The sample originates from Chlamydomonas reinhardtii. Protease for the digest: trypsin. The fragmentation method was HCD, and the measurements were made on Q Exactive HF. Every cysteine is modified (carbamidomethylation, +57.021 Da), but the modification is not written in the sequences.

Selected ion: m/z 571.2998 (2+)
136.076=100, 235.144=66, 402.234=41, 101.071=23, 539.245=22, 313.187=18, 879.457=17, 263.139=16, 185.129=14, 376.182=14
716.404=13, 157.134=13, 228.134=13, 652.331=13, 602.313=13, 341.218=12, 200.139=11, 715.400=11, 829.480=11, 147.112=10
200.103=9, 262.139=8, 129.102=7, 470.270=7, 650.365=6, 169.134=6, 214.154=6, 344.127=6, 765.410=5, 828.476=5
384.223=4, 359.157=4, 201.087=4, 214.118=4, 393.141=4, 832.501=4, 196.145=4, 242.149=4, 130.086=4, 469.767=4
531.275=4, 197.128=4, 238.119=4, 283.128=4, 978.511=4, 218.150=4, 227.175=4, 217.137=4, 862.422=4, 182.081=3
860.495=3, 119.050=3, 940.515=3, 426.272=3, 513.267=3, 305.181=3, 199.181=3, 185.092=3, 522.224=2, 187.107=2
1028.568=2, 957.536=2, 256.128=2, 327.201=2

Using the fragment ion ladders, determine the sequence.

At charge 2+, a precursor m/z of 571.2998 gives a neutral mass of 1140.585 Da.

For the y series, read from the C-terminus and start from water plus a proton (19.018):
y1 147.112: +128.094 = K
y2 262.139: +115.027 = D
y3 376.182: +114.043 = N
y4 539.245: +163.063 = Y
y5 652.331: +113.086 = L/I
y6 765.410: +113.079 = L/I
y7 879.457: +114.047 = N
Gap between the last y ion and the whole peptide (MH+): 262.14 = a mass that would fit V + Y

Putting the steps together: <262.14>NLLYNDK. This is not a full sequence. L is written for L/I.

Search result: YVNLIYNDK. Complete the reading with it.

YV accounts for the 262.14 gap (calc. 262.132).
Whole peptide: calculated 1140.582 Da, measured 1140.585.

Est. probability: 99%
Assignments: 136.076 -> Y immonium, 235.144 -> a2, 539.245 -> y4, 879.457 -> y7, 263.139 -> b2, 376.182 -> y3, 228.134 -> internal NL, 652.331 -> y5, 341.218 -> internal NLI, 200.139 -> internal NL-CO, 147.112 -> y1, 262.139 -> y2, 129.102 -> y1-H2O, 765.410 -> y6, 359.157 -> y3-NH3, 214.118 -> internal VN, 393.141 -> internal YND, 130.086 -> y1-NH3, 227.175 -> internal LI, 862.422 -> y7-NH3, 199.181 -> internal LI-CO, 522.224 -> y4-NH3, 327.201 -> internal VNL
Looks chimeric with: LAQLLAEPSAK, 2+, precursor 570.84. Ions: 185.129 -> b2, 218.150 -> y2, 305.181 -> y3, 313.187 -> b3, 402.234 -> y4, 426.272 -> b4, 531.275 -> y5, 602.313 -> y6, 715.400 -> y7, 828.476 -> y8